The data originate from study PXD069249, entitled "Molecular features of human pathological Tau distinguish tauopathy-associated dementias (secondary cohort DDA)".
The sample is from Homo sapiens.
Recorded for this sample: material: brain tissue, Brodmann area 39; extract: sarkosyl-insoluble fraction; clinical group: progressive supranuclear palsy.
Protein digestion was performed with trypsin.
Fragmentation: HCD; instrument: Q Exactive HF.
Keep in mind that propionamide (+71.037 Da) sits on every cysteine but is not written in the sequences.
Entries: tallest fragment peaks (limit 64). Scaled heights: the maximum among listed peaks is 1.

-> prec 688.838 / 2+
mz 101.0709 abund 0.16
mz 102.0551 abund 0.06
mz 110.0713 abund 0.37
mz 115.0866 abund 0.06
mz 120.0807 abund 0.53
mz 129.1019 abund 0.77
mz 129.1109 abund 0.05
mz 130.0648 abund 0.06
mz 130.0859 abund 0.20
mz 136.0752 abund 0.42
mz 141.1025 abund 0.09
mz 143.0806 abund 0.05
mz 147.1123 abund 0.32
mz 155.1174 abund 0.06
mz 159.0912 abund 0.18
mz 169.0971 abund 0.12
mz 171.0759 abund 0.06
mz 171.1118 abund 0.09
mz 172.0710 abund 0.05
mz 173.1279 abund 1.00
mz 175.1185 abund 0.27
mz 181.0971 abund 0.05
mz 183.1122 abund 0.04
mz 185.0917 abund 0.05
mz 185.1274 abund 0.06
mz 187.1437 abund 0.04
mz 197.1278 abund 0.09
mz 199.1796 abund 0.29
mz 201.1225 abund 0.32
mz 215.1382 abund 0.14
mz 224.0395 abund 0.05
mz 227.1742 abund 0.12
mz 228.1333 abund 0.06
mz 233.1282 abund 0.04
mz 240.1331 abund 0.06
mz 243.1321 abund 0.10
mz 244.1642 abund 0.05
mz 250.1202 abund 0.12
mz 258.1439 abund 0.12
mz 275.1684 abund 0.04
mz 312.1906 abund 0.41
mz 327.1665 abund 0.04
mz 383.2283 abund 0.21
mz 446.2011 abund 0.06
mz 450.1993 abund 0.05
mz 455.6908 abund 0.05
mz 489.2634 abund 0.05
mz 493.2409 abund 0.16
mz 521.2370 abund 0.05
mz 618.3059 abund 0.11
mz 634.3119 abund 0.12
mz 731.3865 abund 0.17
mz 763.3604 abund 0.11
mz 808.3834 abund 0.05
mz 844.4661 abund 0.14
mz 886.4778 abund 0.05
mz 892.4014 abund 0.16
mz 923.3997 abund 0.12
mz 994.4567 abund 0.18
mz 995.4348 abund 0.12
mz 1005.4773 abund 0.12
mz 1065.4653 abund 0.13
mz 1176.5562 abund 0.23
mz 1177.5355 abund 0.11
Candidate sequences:
1. [+27.9949]-GILAADESVGSMAK	outside chance, 35%
Peak labels: 147.1123 y1, 493.2409 y5, 808.3834 y8, 923.3997 y9, 994.4567 y10, 312.1906 b3, 383.2283 b4, 129.1019 y1-H2O, 130.0859 y1-NH3, 201.1225 y2-NH3, 181.0971 b2-H2O, 171.1118 a2, 102.0551 Imm-E